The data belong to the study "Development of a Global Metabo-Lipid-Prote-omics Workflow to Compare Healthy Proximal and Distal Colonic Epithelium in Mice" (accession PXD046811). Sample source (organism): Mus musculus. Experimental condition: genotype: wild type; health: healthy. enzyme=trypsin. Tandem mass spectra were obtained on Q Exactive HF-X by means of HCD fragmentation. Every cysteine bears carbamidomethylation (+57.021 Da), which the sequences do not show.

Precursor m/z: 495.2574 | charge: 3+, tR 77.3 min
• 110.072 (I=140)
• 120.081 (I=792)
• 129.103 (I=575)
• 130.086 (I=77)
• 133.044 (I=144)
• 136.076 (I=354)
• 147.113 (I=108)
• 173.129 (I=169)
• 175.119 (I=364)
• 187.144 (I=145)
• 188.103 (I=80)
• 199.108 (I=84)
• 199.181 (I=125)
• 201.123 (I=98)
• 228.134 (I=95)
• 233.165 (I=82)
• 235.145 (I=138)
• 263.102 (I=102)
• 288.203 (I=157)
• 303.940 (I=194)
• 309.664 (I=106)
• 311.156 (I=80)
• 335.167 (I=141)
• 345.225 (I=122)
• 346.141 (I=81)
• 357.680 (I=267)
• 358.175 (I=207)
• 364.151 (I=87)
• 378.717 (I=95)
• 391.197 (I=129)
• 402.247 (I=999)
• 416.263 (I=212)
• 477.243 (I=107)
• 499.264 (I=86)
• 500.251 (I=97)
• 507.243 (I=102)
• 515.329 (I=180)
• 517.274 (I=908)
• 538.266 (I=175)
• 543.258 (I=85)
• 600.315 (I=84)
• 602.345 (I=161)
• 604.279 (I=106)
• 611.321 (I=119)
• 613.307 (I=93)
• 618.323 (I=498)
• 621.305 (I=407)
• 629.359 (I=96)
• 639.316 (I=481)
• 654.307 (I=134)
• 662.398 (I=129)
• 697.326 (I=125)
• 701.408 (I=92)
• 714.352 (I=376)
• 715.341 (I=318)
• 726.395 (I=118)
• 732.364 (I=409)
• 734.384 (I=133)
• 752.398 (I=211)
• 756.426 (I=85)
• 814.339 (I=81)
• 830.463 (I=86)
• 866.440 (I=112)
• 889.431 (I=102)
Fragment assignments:
120.08  immonium F
175.12  y1
228.13  internal IN
263.10  internal FD
288.20  y2
309.66  y6^2+
311.16  b5-H2O^2+
345.23  y3
346.14  internal DFT-H2O
357.68  y7-H2O^2+
358.18  y7-NH3^2+
364.15  internal DFT
391.20  b3
402.25  y4
500.25  y5-NH3
517.27  y5
538.27  b4
600.32  y6-H2O
611.32  a5
618.32  y6
621.31  b5-H2O
639.32  b5
714.35  y7-H2O
715.34  y7-NH3
732.36  y7
734.38  b6-H2O
752.40  b6
866.44  b7
Best hit: KFDFTINTN[Deamidated]GGLR - 99%
Monoisotopic mass: 1482.7467 Da | Matched intensity: 62% | Bonds covered: 10 of 12 | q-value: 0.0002 | From protein: Chloride anion exchanger (Slc26a3, Q9WVC8) | Organism: Mus musculus | Precursor neutral mass: 1482.750 Da | Order not fixed by the main ion series: K1-D3